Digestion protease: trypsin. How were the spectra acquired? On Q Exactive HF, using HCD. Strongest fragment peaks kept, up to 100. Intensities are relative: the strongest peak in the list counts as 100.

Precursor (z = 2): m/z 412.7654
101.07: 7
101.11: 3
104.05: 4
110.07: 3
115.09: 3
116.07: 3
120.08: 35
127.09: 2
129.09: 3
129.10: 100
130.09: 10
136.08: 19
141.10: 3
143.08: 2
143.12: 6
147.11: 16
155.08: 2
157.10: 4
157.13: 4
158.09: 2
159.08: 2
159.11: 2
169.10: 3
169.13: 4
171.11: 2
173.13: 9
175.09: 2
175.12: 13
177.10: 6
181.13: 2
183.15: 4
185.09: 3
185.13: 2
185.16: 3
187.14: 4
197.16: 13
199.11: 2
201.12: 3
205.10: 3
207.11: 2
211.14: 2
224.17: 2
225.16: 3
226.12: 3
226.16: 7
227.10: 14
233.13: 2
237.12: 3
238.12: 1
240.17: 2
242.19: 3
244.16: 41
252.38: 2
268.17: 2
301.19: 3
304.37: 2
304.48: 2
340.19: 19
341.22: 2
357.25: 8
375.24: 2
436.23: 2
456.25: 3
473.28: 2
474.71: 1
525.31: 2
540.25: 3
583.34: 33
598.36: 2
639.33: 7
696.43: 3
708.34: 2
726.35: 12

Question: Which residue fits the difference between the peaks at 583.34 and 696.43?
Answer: The two peaks differ by 113.09; this matches leucine or isoleucine (L/I), residue mass 113.08.

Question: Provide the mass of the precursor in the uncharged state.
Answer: M = (m/z − 1.00728) × 2 = 823.516 Da.

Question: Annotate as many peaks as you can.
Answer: 147.11 is y1, 244.16 is y2, 357.25 is y3, 583.34 is y5, 696.43 is y6, 242.19 is b2, 129.10 is y1-H2O, 130.09 is y1-NH3, 226.16 is y2-H2O, 224.17 is b2-H2O, 225.16 is b2-NH3, 101.11 is a1, 340.19 is internal-LPE

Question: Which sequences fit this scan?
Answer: KLPELPK 0.95

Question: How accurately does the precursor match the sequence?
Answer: The calculated value is m/z 412.7656, and the resulting error is -0.6 ppm.

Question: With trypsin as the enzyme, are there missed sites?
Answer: 1 (after K1).

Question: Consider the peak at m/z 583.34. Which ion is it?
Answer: Peak m/z 583.34 -> y5: the last 5 residues (PELPK), charge 1+.